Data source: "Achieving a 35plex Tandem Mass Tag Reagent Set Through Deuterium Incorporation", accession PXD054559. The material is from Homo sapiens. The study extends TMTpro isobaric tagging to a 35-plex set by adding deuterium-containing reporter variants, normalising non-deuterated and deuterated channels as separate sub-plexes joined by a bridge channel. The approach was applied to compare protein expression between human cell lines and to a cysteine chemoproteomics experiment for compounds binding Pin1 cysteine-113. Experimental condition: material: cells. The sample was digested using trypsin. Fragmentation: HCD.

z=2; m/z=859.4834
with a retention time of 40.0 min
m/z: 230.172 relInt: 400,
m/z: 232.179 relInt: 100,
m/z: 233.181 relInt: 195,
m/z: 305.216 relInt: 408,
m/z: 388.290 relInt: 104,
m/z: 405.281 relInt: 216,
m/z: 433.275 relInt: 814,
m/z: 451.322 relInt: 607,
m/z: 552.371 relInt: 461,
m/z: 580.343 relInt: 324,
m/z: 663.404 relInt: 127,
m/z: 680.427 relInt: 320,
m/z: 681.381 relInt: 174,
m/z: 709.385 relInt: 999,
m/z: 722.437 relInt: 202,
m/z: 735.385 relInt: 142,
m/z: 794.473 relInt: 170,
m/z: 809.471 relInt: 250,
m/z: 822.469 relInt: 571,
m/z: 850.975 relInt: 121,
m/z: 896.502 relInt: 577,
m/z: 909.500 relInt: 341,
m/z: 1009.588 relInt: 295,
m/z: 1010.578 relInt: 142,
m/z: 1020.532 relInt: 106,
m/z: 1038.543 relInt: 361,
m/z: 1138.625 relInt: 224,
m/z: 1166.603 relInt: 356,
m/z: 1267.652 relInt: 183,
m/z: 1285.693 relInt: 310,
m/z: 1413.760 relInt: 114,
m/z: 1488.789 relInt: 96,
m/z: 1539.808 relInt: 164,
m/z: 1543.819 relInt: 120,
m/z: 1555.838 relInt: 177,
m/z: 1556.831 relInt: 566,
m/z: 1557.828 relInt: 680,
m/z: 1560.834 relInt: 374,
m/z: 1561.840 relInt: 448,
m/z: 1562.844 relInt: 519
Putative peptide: (+304.21)-QFELSEQTK(+304.21) 99%
Modifications: a TMTpro tag on the N-terminus and a TMTpro tag on K9; Calculated monoisotopic mass: 1716.9543 Da; Mass error: -1.2 ppm; Taxon: Homo sapiens
Peak identities:
m/z: 230.172 relInt: 400 ann: unassigned,
m/z: 232.179 relInt: 100 ann: unassigned,
m/z: 233.181 relInt: 195 ann: unassigned,
m/z: 305.216 relInt: 408 ann: intact tag,
m/z: 388.290 relInt: 104 ann: unassigned,
m/z: 405.281 relInt: 216 ann: a1,
m/z: 433.275 relInt: 814 ann: b1,
m/z: 451.322 relInt: 607 ann: y1,
m/z: 552.371 relInt: 461 ann: y2,
m/z: 580.343 relInt: 324 ann: b2,
m/z: 663.404 relInt: 127 ann: y3-NH3,
m/z: 680.427 relInt: 320 ann: y3,
m/z: 681.381 relInt: 174 ann: unassigned,
m/z: 709.385 relInt: 999 ann: b3,
m/z: 722.437 relInt: 202 ann: unassigned,
m/z: 735.385 relInt: 142 ann: unassigned,
m/z: 794.473 relInt: 170 ann: a4,
m/z: 809.471 relInt: 250 ann: y4,
m/z: 822.469 relInt: 571 ann: b4,
m/z: 850.975 relInt: 121 ann: parent-NH3^2,
m/z: 896.502 relInt: 577 ann: y5,
m/z: 909.500 relInt: 341 ann: b5,
m/z: 1009.588 relInt: 295 ann: y6,
m/z: 1010.578 relInt: 142 ann: unassigned,
m/z: 1020.532 relInt: 106 ann: b6-H2O,
m/z: 1038.543 relInt: 361 ann: b6,
m/z: 1138.625 relInt: 224 ann: y7,
m/z: 1166.603 relInt: 356 ann: b7,
m/z: 1267.652 relInt: 183 ann: b8,
m/z: 1285.693 relInt: 310 ann: y8,
m/z: 1413.760 relInt: 114 ann: unassigned,
m/z: 1488.789 relInt: 96 ann: unassigned,
m/z: 1539.808 relInt: 164 ann: unassigned,
m/z: 1543.819 relInt: 120 ann: unassigned,
m/z: 1555.838 relInt: 177 ann: unassigned,
m/z: 1556.831 relInt: 566 ann: unassigned,
m/z: 1557.828 relInt: 680 ann: unassigned,
m/z: 1560.834 relInt: 374 ann: unassigned,
m/z: 1561.840 relInt: 448 ann: unassigned,
m/z: 1562.844 relInt: 519 ann: unassigned